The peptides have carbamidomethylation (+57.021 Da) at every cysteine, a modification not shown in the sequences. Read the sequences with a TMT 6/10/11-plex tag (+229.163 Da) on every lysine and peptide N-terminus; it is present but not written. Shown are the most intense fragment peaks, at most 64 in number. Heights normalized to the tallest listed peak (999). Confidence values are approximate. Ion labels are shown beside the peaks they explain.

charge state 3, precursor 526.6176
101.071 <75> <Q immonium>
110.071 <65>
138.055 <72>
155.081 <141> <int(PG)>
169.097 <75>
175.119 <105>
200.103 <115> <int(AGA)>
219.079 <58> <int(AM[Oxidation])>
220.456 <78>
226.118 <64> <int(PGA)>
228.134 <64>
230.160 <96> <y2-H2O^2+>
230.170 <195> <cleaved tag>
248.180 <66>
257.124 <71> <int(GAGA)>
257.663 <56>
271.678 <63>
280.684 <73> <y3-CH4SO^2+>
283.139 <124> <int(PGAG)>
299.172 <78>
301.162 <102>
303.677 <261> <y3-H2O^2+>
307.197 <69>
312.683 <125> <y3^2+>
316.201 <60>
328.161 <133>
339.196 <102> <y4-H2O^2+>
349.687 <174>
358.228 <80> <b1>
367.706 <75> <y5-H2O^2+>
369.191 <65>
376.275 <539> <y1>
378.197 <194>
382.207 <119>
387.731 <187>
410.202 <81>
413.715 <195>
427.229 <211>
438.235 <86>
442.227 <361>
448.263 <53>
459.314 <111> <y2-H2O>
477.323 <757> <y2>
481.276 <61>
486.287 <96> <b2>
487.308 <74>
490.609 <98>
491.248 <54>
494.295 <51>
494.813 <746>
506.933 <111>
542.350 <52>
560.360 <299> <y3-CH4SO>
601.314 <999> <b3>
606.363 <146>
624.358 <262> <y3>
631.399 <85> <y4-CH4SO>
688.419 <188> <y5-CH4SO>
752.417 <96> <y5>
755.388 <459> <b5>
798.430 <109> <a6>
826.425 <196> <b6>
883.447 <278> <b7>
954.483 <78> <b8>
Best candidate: QQDPGAGAM[Oxidation]TK [99%]
Modifications: oxidation on M9; Bond coverage: 9 of 10; Protein: Tetratricopeptide repeat protein (DQK91_13030, A0A6P1ZIW5); Position in protein: 20-30; Species: Oceanidesulfovibrio marinus; Neutral mass: 1576.831 Da; Order not fixed by the main ion series: P4-G5

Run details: Origin (species): Oceanidesulfovibrio marinus. Sample details: run type: fraction series; strain: CS1; material: cells. The peptides come from proteins digested with trypsin. Fragmentation by HCD; spectra measured on Q Exactive Plus.